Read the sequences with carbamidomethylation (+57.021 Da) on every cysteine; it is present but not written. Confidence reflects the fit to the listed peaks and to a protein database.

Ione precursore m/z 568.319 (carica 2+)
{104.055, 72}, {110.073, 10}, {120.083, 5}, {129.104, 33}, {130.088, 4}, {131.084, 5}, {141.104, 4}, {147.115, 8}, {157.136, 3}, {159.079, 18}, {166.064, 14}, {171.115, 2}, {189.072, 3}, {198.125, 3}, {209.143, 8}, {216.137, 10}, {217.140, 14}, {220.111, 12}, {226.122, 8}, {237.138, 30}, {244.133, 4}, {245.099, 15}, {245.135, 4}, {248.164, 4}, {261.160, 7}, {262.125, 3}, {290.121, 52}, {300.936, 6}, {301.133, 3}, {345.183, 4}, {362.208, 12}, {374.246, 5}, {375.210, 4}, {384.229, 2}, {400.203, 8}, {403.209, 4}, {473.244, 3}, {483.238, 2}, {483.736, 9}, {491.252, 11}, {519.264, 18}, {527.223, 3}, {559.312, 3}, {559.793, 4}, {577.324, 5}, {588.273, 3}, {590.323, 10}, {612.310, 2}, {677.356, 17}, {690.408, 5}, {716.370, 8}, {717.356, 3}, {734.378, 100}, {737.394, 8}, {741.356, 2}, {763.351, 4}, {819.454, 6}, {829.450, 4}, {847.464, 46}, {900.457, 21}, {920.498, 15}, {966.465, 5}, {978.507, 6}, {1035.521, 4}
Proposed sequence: SKTEIMSALR
Confidence in the match: 90%
Close rivals: none in contention
Modified residues: none; Elemental formula: C47H86N14O16S; Calculated mass: 1134.6067 Da; Backbone bonds with an ion: 4 of 9; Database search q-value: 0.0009; Source protein: 2,3,4,5-tetrahydropyridine-2,6-dicarboxylate N-acetyltransferase (dapD, A0A1D2KYQ9); Residues whose order the peaks leave open: S1-K2, M6-R10
Peak labels: 104.06 (M immonium); 920.50 (y8); 216.14 (b2); 819.45 (y7); 577.32 (y5); 690.41 (y6); 198.13 (b2-H2O); 559.31 (b5)
Probably mixed in: TGMLGSVENTK/2 at m/z 568.79, with 147.12 (y1); 159.08 (b2); 248.16 (y2); 290.12 (b3); 362.21 (y3); 403.21 (b4); 491.25 (y4); 590.32 (y5); 677.36 (y6); 734.38 (y7); 847.46 (y8); 978.51 (y9)

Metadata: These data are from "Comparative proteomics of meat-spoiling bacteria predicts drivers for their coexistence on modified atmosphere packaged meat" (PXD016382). Digestion of the proteins employed trypsin. Fragmentation: HCD; instrument: Q Exactive HF-X.